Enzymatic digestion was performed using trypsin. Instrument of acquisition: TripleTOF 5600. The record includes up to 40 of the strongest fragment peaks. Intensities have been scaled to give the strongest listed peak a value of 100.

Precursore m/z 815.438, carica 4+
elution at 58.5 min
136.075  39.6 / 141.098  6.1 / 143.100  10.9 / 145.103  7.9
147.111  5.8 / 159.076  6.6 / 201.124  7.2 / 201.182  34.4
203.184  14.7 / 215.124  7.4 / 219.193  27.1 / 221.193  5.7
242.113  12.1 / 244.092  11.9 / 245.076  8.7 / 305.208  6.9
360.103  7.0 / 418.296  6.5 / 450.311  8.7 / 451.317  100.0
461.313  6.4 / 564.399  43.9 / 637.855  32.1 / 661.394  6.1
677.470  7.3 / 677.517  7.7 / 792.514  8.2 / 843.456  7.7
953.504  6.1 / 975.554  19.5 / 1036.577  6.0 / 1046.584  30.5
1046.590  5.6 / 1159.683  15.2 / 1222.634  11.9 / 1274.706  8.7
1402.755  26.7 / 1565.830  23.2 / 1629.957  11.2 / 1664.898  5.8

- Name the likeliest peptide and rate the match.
  1) (itraq8)-RAEISNAIDQYVTGTIGEDEDLIK(itraq8): almost certain

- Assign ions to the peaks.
  Imm-Y: 136.075
int(TG): 159.076
int(IS): 201.124
int(DQ): 244.092
int(ED): 245.076
int(DED): 360.103
y1: 451.317
b1: 461.313
y2: 564.399
b9^2: 637.855
b3: 661.394
y4: 792.514
b15-H2O^2: 953.504
b6: 975.554
y6: 1036.577
b7: 1046.590
b8: 1159.683
y8: 1222.634
b9: 1274.706
b10: 1402.755
b11: 1565.830
b12: 1664.898

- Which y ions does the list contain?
  y1, y2, y4, y6 and y8.